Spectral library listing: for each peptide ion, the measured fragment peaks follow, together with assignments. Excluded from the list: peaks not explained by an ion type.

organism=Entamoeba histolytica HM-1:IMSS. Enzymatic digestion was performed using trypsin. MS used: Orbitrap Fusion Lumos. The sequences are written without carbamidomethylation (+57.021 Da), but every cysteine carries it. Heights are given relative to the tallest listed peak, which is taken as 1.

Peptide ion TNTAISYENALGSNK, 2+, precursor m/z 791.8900
peak 155.081 0.04 int(TA-H2O)
peak 173.092 0.09 int(TA)
peak 188.103 0.06 a2
peak 198.088 0.06 b2-H2O
peak 199.071 0.05 b2-NH3
peak 216.098 0.64 b2
peak 261.156 0.09 y2
peak 269.125 0.05 int(NTA-H2O)
peak 286.176 0.04 int(TAI)
peak 287.135 0.04 int(NTA)
peak 299.135 0.49 b3-H2O
peak 317.146 0.34 b3
peak 348.188 0.09 y3
peak 360.188 0.04 a4
peak 370.172 0.48 b4-H2O
peak 371.156 0.07 b4-NH3
peak 387.197 0.03 y4-H2O
peak 388.183 0.28 b4
peak 405.209 0.38 y4
peak 483.256 0.07 b5-H2O
peak 501.267 0.07 b5
peak 518.293 0.23 y5
peak 589.332 0.13 y6
peak 703.373 0.18 y7
peak 832.416 0.20 y8
peak 995.478 0.24 y9
peak 1064.498 0.08 y10-H2O
peak 1065.488 0.07 b10
peak 1082.510 1.00 y10
peak 1178.578 0.04 b11
peak 1195.596 0.43 y11
peak 1266.632 0.18 y12
peak 1367.680 0.12 y13
P(correct): 99%

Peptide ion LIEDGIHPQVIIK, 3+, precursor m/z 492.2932
peak 187.144 0.03 y3++
peak 199.181 1.00 a2
peak 215.139 0.11 int(IE-CO)
peak 226.119 0.06 int(PQ)
peak 227.175 0.14 b2
peak 243.134 0.08 int(IE)
peak 260.197 0.22 y2
peak 302.098 0.10 int(EDG)
peak 308.172 0.03 int(GIH)
peak 325.187 0.11 int(PQV)
peak 373.281 0.06 y3
peak 415.183 0.04 int(IEDG)
peak 417.764 0.15 y7++
peak 423.199 0.04 int(DGIH)
peak 438.271 0.10 int(PQVI)
peak 502.816 0.12 y9++
peak 551.358 0.05 int(PQVII)
peak 560.329 0.08 y10++
peak 600.408 0.03 y5
peak 615.845 0.16 y11-H2O++
peak 624.851 0.26 y11++
peak 681.392 0.09 y12++
peak 697.460 0.47 y6
peak 834.519 0.15 y7
peak 1102.590 0.11 b10
peak 1215.670 0.03 b11
P(correct): 99%